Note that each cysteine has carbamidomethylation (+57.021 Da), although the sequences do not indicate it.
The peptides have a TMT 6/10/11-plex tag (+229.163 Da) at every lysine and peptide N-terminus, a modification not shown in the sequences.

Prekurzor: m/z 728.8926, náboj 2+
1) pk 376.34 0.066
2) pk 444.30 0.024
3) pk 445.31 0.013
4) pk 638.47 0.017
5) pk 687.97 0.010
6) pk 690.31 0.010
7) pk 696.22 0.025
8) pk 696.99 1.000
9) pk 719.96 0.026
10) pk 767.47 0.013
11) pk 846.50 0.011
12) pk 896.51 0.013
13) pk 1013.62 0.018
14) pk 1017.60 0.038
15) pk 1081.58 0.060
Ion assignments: 376.34 = y1 +K; 638.47 = y3 +FD; 1081.58 = b7; 719.96 = parent-18(2+)
Call: AM[+15.9949]IEEFDK [fairly confident]
Mods: oxidation on M2
Molecular formula: C59[13C]8H107N11[15N]2O20S
Monoisotopic mass: 1455.7685 Da
Mass error: +1.5 ppm
Share of listed intensity explained: 13%
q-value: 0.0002
Taxon: Homo sapiens
Order taken from the database: A1-E5, F6-D7

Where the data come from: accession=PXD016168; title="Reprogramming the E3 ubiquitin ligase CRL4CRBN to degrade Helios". In terms of species, the sample is from Homo sapiens. Sample details: run type: fraction series; strain: Jurkat; material: cells; health: T-cell acute lymphoblastic leukemia cell line; time: 4 hours; tmt channels: vehicle (DMSO) x3, ALV1 1 µM, ALV2 1 µM; fraction: 9. Protein cleavage by trypsin. Instrument = Orbitrap Fusion Lumos; fragmentation = CID. Expect fragment mass errors of up to 0.5 m/z.